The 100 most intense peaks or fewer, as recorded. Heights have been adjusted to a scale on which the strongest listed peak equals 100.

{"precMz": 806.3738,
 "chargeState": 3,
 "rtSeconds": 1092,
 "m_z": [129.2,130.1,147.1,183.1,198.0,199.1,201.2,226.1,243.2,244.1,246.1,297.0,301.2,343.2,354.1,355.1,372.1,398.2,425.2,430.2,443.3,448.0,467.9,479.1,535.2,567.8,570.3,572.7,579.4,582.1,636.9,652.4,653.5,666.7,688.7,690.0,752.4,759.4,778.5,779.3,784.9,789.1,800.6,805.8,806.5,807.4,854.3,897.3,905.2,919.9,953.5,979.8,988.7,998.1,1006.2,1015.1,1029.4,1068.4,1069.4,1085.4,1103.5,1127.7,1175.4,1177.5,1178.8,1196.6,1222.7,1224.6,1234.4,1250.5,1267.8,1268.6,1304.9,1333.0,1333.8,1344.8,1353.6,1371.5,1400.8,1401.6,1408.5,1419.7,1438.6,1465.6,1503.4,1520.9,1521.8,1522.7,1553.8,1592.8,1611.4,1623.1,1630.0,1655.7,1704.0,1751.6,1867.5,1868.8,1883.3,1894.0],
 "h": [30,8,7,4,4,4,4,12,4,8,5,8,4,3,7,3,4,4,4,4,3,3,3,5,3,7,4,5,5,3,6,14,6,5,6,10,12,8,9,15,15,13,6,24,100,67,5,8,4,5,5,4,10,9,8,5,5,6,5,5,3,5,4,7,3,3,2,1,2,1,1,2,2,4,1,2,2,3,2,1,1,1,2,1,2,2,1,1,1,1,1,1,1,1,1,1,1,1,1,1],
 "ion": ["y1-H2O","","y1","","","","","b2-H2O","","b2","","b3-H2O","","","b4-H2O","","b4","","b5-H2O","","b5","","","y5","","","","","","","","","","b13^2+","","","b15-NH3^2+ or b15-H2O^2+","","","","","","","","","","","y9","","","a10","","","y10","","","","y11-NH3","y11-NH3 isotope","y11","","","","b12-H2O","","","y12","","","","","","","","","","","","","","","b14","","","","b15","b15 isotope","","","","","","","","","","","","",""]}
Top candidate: ENAGAAEKPITIHSTPEGC(diox)SAACK
Est. probability: 25%
Close rivals: ENAGAAEKPITIHSTPEGCSAAC(diox)K, probability 5%; anything else, probability 70%
The doubt is over which residue is modified.
Precursor neutral mass: 2416.100 Da

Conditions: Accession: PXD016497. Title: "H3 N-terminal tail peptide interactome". Species of origin: Xenopus laevis. Recorded for this sample: material: egg extract; extract: biotinylated H3.3 N-terminal tail peptide pull-down, streptavidin beads. Peptides were produced with trypsin as the protease. Precursors were fragmented using HCD; instrument: Orbitrap Fusion. Fragment m/z values are accurate only to about 0.5.